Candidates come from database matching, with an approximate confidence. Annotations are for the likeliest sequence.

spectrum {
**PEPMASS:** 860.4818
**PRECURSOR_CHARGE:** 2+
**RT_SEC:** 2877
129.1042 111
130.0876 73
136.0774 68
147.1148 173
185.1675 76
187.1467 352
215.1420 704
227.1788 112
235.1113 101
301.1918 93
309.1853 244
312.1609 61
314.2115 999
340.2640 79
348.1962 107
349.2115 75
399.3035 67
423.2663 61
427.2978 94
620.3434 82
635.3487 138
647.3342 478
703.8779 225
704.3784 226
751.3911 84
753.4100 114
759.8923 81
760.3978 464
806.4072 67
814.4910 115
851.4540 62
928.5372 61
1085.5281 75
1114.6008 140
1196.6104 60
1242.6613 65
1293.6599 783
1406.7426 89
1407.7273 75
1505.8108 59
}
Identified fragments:
y1-18 129.1042
y1-17 130.0876
immonium Y 136.0774
y1 147.1148
a2 187.1467
b2 215.1420
b3 314.2115
y3 349.2115
a4 399.3035
b4 427.2978
y5 620.3434
y11^2+ 647.3342
y12^2+ 703.8779
y12^2+ iso1 704.3784
y13^2+ 753.4100
y7 806.4072
y10 1196.6104
y11 1293.6599
y12 1406.7426
y13 1505.8108
Sequence: TIVLPYNIADRDTTK
ID confidence: firm, 99%
Monoisotopic mass: 1718.9203 Da
Precursor mass error: +16.7 ppm
Cleavages seen: 8 of 14
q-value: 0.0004
Species: Carnobacterium maltaromaticum
Neutral mass: 1718.949 Da
Order not shown by the fragments: T1-I2, Y6-I8, A9-D10, R11-D12

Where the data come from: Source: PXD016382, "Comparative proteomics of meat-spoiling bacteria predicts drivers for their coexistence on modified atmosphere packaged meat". Conditions of this sample: material: bacterial cells; medium: meat simulation medium; time: exponential growth phase. The sample was digested using trypsin. Instrument and fragmentation method: Q Exactive HF-X, HCD.